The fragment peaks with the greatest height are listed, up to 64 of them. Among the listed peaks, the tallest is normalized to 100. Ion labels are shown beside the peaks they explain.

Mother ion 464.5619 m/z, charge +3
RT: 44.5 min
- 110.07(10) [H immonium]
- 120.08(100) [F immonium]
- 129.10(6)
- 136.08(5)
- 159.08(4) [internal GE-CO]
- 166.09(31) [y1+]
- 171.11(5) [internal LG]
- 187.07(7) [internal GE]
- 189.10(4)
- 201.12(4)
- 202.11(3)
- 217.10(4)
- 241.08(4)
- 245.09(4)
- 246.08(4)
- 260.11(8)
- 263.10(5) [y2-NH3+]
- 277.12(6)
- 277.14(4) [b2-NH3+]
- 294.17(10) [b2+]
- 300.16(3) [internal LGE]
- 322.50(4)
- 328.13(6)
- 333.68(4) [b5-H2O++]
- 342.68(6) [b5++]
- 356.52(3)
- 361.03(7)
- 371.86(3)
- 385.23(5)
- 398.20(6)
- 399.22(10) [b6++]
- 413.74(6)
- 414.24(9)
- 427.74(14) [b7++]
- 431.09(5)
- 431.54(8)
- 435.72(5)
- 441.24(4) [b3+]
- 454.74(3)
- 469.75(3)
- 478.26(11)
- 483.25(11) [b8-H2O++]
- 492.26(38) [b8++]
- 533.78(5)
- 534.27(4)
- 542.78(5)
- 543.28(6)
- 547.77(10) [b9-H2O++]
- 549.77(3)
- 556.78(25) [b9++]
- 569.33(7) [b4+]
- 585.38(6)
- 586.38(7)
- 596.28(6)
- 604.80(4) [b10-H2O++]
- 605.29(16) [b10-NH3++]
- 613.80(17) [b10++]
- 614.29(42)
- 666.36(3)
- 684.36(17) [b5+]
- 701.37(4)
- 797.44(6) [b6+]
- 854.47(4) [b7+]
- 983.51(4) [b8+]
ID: HRFKDLGEENF, high
Modified residues: none
Calculated mass: 1390.6630 Da
Error: +0.7 ppm
Explained intensity: 62%
Protein match: Albumin (ALB, P02768)
Location: 33-43
Organism: Homo sapiens
Neutral mass: 1390.664 Da
Stretches of unproven order: H1-R2

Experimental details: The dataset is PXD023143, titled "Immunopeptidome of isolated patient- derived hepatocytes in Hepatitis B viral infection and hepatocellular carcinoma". Taxon: Homo sapiens. Digestion enzyme: none used. Measured on Orbitrap Fusion Lumos (HCD).